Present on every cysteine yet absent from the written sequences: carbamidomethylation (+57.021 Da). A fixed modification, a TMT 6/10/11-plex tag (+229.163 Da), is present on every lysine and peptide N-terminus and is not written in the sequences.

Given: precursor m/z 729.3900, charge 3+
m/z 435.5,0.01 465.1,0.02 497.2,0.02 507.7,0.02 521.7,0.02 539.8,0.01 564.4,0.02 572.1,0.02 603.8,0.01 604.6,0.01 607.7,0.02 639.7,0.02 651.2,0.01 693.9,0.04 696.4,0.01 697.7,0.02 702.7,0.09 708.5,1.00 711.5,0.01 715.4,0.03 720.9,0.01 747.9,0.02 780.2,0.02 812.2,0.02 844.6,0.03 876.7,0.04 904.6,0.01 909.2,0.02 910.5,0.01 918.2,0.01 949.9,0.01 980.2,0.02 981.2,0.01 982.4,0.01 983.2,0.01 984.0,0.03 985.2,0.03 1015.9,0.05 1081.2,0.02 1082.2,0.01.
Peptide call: KM(+15.99)GSNLTASEEEFLR
Conf.: strong, 90%
Modified residues: oxidation on M2
Calculated mass: 2185.1455 Da
Mass error: +1.2 ppm
Bond coverage: 2 of 14
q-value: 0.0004
Source protein: Beta-catenin-interacting protein 1 (CTNNBIP1, Q9NSA3)
Protein positions: 28-42
Neutral mass: 2185.148 Da
Residues the ladder does not order: K1-E11, F13-R15
Peak identities:
876.7  b12 2+
812.2  b11 2+

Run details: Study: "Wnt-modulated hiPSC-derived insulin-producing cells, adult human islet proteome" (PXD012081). The origin of the sample is Homo sapiens. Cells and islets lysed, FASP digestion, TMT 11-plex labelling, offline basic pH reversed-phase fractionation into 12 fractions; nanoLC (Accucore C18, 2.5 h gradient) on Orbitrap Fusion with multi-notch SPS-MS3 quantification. Sample conditions: run type: fraction series; material: hiPSC-derived pancreatic endocrine cells and adult pancreatic islets (mixed in TMT pool); extract: basic pH reversed-phase peptide fraction. Proteolysis: trypsin. The fragmentation method was CID, and the measurements were made on Orbitrap Fusion. Fragment masses are of low resolution, good to about 0.5 m/z.